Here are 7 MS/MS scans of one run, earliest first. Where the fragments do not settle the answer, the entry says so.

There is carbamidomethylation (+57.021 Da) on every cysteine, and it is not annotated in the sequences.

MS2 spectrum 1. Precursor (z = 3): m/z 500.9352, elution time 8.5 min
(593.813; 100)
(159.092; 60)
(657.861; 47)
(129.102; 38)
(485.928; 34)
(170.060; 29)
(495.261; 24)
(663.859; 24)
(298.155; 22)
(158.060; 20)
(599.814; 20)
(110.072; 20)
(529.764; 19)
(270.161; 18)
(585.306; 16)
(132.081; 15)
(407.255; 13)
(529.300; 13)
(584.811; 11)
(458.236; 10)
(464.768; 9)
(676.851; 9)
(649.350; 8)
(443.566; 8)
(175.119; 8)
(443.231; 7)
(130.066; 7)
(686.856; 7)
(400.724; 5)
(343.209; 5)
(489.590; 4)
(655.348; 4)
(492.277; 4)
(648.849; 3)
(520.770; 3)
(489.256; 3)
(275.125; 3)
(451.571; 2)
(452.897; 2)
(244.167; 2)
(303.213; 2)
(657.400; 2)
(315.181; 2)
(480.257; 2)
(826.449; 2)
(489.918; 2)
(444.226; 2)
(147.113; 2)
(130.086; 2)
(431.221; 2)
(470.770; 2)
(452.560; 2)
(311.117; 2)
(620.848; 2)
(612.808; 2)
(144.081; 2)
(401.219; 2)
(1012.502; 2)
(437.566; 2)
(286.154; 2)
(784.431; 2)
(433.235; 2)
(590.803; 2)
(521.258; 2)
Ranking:
- WKEEDRKPERK | firm, 99%
Formula: C65H105N21O20
Explained peaks:
| m/z | ion |
|---|---|
| 129.102 | y_1-H2O |
| 130.086 | y_1-NH3 |
| 147.113 | y_1 |
| 159.092 | immonium W |
| 298.155 | b_2-NH3 |
| 303.213 | y_2 |
| 315.181 | b_2 |
| 407.255 | y_6^2 |
| 444.226 | b_3 |
| 464.768 | y_7^2 |
| 495.261 | p-NH3^3 |
| 520.770 | y_8-NH3^2 |
| 529.300 | y_4 |
| 584.811 | y_9-H2O^2 |
| 585.306 | y_9-NH3^2 |
| 593.813 | y_9^2 |
| 648.849 | y_10-H2O^2 |
| 649.350 | y_10-NH3^2 |
| 657.400 | y_5 |
| 657.861 | y_10^2 |

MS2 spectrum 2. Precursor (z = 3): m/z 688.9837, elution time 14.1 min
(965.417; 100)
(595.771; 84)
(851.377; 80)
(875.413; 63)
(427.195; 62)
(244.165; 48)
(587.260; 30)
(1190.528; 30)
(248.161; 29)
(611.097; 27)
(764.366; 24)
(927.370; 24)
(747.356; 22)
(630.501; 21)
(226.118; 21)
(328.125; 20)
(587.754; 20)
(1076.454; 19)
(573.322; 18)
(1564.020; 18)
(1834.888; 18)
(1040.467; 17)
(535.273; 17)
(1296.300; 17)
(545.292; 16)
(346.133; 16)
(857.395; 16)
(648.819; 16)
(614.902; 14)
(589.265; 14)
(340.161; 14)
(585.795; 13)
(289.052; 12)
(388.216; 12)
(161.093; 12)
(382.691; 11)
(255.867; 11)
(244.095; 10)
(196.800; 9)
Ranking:
- TSKVESDQPQNSNDASETK | good, 90%
Formula: C81H133N25O38
Explained peaks:
| m/z | ion |
|---|---|
| 161.093 | a_2 |
| 226.118 | internal QP |
| 244.095 | internal DQ |
| 248.161 | y_2 |
| 340.161 | internal PQN |
| 427.195 | internal PQNS |
| 535.273 | y_5 |
| 545.292 | b_5 |
| 587.260 | y_11-NH3^2 |
| 595.771 | y_11^2 |
| 747.356 | b_7 |
| 851.377 | y_8 |
| 857.395 | b_8-H2O |
| 875.413 | b_8 |
| 965.417 | y_9 |
| 1076.454 | y_10-NH3 |
| 1190.528 | y_11 |

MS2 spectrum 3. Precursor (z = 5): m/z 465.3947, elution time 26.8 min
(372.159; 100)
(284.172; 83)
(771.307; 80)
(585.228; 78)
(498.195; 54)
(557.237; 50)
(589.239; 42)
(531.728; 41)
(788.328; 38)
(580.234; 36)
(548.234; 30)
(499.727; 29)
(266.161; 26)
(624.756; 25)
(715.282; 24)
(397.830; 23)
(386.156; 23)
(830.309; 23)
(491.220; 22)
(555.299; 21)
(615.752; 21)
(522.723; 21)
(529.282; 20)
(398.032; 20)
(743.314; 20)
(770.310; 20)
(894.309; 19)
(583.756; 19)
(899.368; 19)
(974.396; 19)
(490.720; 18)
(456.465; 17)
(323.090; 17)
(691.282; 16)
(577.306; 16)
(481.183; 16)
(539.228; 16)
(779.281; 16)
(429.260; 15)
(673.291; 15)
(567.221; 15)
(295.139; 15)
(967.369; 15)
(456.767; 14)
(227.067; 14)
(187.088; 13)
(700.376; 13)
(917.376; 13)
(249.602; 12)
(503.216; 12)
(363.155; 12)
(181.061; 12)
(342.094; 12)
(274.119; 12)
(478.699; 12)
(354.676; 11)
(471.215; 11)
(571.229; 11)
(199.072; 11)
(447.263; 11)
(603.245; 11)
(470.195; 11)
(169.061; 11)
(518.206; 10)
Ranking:
- EDDRSWQGTADGGMM(ox)DRDHK | tentative, 45%
- EDDRSWQGTADGGM(ox)MDRDHK | tentative, 45%
Explained peaks under the best match:
| m/z | ion |
|---|---|
| 227.067 | b_2-H2O |
| 249.602 | b_4-H2O^2 |
| 266.161 | y_2-H2O |
| 274.119 | internal SW |
| 284.172 | y_2 |
| 342.094 | b_3-H2O |
| 386.156 | b_6-H2O^2 |
| 471.215 | y_8-CH4SO^2 |
| 478.699 | b_8-H2O^2 |
| 498.195 | b_4-H2O |
| 499.727 | y_9-CH4SO^2 |
| 503.216 | y_8^2 |
| 522.723 | y_9-H2O^2 |
| 531.728 | y_9^2 |
| 555.299 | y_4 |
| 557.237 | y_10-CH4SO^2 |
| 580.234 | y_10-H2O^2 |
| 585.228 | b_5-H2O |
| 589.239 | y_10^2 |
| 603.245 | b_5 |
| 615.752 | y_11-H2O^2 |
| 624.756 | y_11^2 |
| 771.307 | b_6-H2O |
| 899.368 | b_7-H2O |
| 917.376 | b_7 |
| 974.396 | b_8 |

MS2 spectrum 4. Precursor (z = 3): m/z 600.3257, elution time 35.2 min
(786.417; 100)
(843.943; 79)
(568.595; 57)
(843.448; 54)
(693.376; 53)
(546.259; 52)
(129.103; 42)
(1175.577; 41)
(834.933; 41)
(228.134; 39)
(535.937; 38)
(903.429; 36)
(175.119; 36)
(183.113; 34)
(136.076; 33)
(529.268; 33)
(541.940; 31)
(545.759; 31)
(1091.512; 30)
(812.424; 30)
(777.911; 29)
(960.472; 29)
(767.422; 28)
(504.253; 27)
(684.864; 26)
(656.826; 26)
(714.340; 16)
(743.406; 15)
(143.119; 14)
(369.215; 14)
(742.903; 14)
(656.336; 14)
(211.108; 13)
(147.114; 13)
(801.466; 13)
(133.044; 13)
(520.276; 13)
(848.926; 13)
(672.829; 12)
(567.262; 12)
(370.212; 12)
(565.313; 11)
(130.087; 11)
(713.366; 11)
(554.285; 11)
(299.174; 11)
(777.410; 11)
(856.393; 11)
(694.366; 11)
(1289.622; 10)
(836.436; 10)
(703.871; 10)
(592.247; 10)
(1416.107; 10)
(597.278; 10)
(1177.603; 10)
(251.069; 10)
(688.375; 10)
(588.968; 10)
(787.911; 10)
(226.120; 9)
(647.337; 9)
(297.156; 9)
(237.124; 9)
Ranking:
- LNSVNNRAELYQHLK | firm, 99%
Formula: C78H127N25O24
Explained peaks:
| m/z | ion |
|---|---|
| 129.103 | y_1-H2O |
| 130.087 | y_1-NH3 |
| 136.076 | immonium Y |
| 147.114 | y_1 |
| 211.108 | b_2-NH3 |
| 228.134 | b_2 |
| 297.156 | b_3-H2O |
| 684.864 | y_11-NH3^2 |
| 688.375 | y_5 |
| 693.376 | y_11^2 |
| 742.903 | y_12^2 |
| 743.406 | y_12^2 M+1 |
| 777.410 | y_13-H2O^2 |
| 777.911 | y_13-NH3^2 |
| 786.417 | y_13^2 |
| 801.466 | y_6 |
| 834.933 | y_14-NH3^2 |
| 843.448 | y_14^2 |
| 843.943 | y_14^2 M+1 |

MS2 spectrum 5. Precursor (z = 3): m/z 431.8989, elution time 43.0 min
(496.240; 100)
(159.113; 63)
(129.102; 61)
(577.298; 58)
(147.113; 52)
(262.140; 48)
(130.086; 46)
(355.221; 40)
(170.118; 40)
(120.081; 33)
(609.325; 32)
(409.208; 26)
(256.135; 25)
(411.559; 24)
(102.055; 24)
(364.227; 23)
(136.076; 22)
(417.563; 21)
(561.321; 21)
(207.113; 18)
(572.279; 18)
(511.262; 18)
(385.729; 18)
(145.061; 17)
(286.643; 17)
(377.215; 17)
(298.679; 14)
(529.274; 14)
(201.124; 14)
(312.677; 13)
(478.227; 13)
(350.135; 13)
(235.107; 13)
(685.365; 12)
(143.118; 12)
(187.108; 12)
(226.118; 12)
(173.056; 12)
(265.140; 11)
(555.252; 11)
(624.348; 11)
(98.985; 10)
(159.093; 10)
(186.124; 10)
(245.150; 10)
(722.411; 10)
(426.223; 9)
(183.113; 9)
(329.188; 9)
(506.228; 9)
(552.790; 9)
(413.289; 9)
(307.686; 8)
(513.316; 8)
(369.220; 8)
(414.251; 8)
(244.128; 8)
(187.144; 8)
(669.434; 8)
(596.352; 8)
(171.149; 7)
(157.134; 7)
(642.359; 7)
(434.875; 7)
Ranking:
- (carb)-EKRDILSFDK | firm, 99%
Formula: C56H92N16O19
Explained peaks:
| m/z | ion |
|---|---|
| 102.055 | immonium E |
| 120.081 | immonium F |
| 129.102 | y_1-H2O |
| 130.086 | y_1-NH3 |
| 145.061 | a_1 |
| 147.113 | y_1 |
| 173.056 | b_1 |
| 244.128 | y_2-H2O |
| 262.140 | y_2 |
| 286.643 | b_4^2 |
| 350.135 | internal SFD |
| 409.208 | y_3 |
| 426.223 | p-NH3^3 |
| 478.227 | y_4-H2O |
| 496.240 | y_4 |
| 513.316 | internal KRDI |
| 555.252 | b_4-NH3 |
| 561.321 | y_9^2 |
| 572.279 | b_4 |
| 609.325 | y_5 |
| 685.365 | b_5 |
| 722.411 | y_6 |

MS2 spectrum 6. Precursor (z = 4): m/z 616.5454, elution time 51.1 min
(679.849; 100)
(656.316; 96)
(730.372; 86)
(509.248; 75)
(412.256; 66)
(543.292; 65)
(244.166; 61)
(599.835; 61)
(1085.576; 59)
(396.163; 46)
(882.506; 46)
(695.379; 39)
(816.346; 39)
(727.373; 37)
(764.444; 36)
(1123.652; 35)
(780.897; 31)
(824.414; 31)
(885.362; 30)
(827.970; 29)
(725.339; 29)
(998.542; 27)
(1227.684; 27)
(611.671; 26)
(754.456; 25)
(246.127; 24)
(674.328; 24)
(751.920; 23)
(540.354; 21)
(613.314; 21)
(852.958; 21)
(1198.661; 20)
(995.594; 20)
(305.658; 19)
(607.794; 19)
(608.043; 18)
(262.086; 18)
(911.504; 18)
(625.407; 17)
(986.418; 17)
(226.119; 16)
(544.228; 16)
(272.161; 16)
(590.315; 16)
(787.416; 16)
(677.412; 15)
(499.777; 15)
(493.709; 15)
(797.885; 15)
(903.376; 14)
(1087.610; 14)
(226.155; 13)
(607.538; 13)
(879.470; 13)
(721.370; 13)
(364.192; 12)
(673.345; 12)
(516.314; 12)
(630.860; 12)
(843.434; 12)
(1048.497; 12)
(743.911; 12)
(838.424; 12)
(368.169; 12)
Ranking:
- (carb)-GSAHLFCSTTCLSSFSHKPAPK | firm, 99%
Formula: C106H163N31O33S2
Explained peaks:
| m/z | ion |
|---|---|
| 226.155 | y_2-H2O |
| 244.166 | y_2 |
| 262.086 | internal TC |
| 368.169 | a_4 |
| 396.163 | b_4 |
| 412.256 | y_4 |
| 493.709 | b_9-H2O^2 |
| 499.777 | y_9^2 |
| 509.248 | b_5 |
| 540.354 | y_5 |
| 543.292 | y_10^2 |
| 599.835 | y_11^2 |
| 656.316 | b_6 |
| 677.412 | y_6 |
| 679.849 | y_12^2 |
| 721.370 | y_13-H2O^2 |
| 730.372 | y_13^2 |
| 764.444 | y_7 |
| 780.897 | y_14^2 |
| 816.346 | b_7 |
| 824.414 | y_15^2 |
| 885.362 | b_8-H2O |
| 903.376 | b_8 |
| 911.504 | y_8 |
| 986.418 | b_9-H2O |
| 998.542 | y_9 |
| 1085.576 | y_10 |
| 1198.661 | y_11 |

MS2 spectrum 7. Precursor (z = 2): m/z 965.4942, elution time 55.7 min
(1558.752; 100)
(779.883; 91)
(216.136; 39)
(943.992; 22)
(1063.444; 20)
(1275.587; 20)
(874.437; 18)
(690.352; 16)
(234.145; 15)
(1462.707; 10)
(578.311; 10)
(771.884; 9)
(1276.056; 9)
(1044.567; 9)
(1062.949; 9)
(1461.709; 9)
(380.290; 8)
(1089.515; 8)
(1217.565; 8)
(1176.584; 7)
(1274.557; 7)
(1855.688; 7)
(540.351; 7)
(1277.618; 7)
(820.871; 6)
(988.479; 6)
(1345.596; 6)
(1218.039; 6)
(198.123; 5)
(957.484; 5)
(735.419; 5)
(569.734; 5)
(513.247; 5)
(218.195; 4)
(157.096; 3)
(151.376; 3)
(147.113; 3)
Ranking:
- (carb)-LSKPPFQTNPSPEMVSK | firm, 99%
Formula: C85H136N22O27S
Explained peaks:
| m/z | ion |
|---|---|
| 147.113 | y_1 |
| 157.096 | b_1 |
| 216.136 | a_2 |
| 234.145 | y_2 |
| 690.352 | y_6 |
| 779.883 | y_14^2 |
| 874.437 | y_8 |
| 988.479 | y_9 |
| 1089.515 | y_10 |
| 1217.565 | y_11 |
| 1461.709 | y_13 |
| 1462.707 | y_13 M+1 |
| 1558.752 | y_14 |

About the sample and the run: Sample from Homo sapiens. Experimental condition: strain: U2OS; treatment: hydroxyurea; time: 2 h; extract: His10-SUMO-2 conjugate purification (denaturing). Peptides were produced with trypsin as the protease. Which fragmentation method? HCD.